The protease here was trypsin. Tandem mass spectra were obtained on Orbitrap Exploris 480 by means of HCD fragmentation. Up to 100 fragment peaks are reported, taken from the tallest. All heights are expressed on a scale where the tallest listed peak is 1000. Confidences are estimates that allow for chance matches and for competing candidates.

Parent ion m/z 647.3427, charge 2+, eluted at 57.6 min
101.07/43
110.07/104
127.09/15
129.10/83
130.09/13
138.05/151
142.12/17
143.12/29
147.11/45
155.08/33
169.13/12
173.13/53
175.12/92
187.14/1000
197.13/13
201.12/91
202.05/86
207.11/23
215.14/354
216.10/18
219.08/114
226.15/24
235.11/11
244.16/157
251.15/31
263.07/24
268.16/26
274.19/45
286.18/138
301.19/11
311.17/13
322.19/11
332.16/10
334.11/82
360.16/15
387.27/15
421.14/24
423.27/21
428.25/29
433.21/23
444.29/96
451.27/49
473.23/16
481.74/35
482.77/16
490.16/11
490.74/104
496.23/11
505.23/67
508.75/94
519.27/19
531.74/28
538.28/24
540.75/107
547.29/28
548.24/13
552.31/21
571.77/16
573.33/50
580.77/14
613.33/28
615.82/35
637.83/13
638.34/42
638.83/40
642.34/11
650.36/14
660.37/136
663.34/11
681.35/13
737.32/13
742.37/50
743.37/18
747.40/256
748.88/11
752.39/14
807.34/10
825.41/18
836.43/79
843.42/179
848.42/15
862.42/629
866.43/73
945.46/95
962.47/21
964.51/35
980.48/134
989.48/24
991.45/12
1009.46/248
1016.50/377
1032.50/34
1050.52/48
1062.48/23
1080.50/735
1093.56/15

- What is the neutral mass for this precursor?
  Applying (m/z − 1.00728) × 2 yields 1292.671 Da.

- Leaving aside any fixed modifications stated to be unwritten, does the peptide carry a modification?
  No, none to report.

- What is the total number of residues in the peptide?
  It has 12 residues.

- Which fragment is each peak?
  y1 +K 147.11
y2 +P 244.16
y4 +PS 428.25
y6 +AN 613.33
y7 +E 742.37
y8 +T 843.42
y9 +H 980.48
y9(2+) 490.74
y10 +I 1093.56
y10(2+) 547.29
b2 +SL 201.12
b4 +IH 451.27
b5 +T 552.31
b6 +E 681.35
b7 +A 752.39
b8 +N 866.43
b10 +PS 1050.52
y1-H2O 129.10
y1-NH3 130.09
y2-H2O 226.15
y8-H2O 825.41
y9-H2O 962.47
y9-H2O(2+) 481.74
y10-H2O(2+) 538.28
b6-H2O 663.34
b8-H2O 848.42
b10-H2O 1032.50
a2 173.13
a4 423.27
parent-H2O(2+) 638.34
parent-NH3(2+) 638.83
H immonium 110.07

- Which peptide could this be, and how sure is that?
  - SLIHTEANPSPK | 99%

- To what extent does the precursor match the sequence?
  -1.2 ppm, based on a calculated m/z of 647.3435.

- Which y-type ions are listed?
  y1, y2, y4, y6, y7, y8, y9 and y10.